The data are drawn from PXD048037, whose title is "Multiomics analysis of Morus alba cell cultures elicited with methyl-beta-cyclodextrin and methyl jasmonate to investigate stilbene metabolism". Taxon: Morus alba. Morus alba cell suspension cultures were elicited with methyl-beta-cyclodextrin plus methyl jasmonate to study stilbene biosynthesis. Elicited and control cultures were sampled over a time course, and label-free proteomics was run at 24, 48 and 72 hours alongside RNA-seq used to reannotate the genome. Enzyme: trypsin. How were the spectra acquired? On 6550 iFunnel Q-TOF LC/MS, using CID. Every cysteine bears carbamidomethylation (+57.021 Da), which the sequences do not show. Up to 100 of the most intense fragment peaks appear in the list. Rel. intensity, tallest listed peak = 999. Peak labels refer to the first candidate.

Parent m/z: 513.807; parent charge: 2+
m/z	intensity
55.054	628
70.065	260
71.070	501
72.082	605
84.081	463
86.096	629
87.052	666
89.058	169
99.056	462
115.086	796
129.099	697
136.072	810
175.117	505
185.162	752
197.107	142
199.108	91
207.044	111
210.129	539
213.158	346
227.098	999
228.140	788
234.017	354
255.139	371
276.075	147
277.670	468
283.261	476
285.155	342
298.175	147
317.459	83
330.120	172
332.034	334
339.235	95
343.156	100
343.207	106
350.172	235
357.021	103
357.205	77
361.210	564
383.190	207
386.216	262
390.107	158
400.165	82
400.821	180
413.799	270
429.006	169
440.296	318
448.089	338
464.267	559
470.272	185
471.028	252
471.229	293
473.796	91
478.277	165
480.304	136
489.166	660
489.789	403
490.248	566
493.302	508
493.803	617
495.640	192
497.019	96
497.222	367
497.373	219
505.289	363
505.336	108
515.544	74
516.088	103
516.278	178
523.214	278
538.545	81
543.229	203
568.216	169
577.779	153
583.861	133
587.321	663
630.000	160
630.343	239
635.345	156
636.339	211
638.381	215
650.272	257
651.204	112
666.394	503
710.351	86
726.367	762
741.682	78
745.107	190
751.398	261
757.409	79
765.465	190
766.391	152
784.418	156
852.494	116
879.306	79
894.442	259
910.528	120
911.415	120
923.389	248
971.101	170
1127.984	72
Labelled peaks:
m/z 185.162: a2
m/z 587.321: y5
m/z 86.096: imm(L/I)
m/z 72.082: imm(V)
m/z 464.267: y8++
m/z 175.117: y1
m/z 666.394: b6
m/z 505.289: prec-NH3++
m/z 213.158: b2
m/z 285.155: y5-H2O++
m/z 440.296: b4
m/z 70.065: imm(P)
m/z 765.465: b7
m/z 910.528: y8-NH3
m/z 852.494: b8
m/z 343.207: y3-H2O
Peptide: VLARPEVSR - 95%
Modified residues: none; Formula: C44H79N15O13; Monoisotopic mass: 1025.5982 Da; Explained intensity: 21%; Cleavages seen: 6 of 8; Protein: Prohibitin (L484_017655, W9S8G3); Precursor neutral mass: 1025.599 Da; Order not fixed by the main ion series: A3-R4, P5-E6